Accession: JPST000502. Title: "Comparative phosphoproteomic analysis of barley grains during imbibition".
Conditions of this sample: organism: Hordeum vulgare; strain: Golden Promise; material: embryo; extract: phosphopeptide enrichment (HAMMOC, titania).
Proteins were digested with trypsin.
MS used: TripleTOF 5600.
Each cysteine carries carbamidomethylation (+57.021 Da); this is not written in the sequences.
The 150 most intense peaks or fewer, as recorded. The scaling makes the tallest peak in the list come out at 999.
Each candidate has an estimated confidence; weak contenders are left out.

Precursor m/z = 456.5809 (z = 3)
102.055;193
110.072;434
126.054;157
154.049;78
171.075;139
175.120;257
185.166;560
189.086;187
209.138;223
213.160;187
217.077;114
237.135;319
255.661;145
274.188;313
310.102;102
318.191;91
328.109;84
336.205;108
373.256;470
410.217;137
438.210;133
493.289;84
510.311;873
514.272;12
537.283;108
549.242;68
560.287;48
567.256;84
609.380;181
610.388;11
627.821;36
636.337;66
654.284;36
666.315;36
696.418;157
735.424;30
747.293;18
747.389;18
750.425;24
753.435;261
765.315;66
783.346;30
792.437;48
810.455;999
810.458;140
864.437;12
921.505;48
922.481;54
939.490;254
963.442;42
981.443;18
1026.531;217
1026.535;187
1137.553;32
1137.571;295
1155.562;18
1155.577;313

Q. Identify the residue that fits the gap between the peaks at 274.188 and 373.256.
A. A gap of 99.068 fits valine (V), residue mass 99.068.

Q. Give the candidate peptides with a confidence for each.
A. LVESEGGSVHVVR (prob. 99%)

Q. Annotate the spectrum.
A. y1+ +R 175.120; y2+ +V 274.188; y3+ +V 373.256; y4+ +H 510.311; y4++ 255.661; y5+ +V 609.380; y6+ +S 696.418; y7+ +G 753.435; y8+ +G 810.458; y9+ +E 939.490; y10+ +S 1026.535; y11+ +E 1155.577; y12++ +V 627.821; b2+ +LV 213.160; y4-NH3+ 493.289; y7-H2O+ 735.424; y8-H2O+ 792.437; y9-H2O+ 921.505; y9-NH3+ 922.481; y11-H2O+ 1137.571; a2+ 185.166; internal VH-CO 209.138; internal VH 237.135; internal VHV 336.205; E immonium 102.055; H immonium 110.072; y5+ M+1 610.388

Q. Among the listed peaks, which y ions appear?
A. y1, y2, y3, y4, y5, y6, y7, y8, y9, y10, y11 and y12.

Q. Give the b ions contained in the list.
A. b2.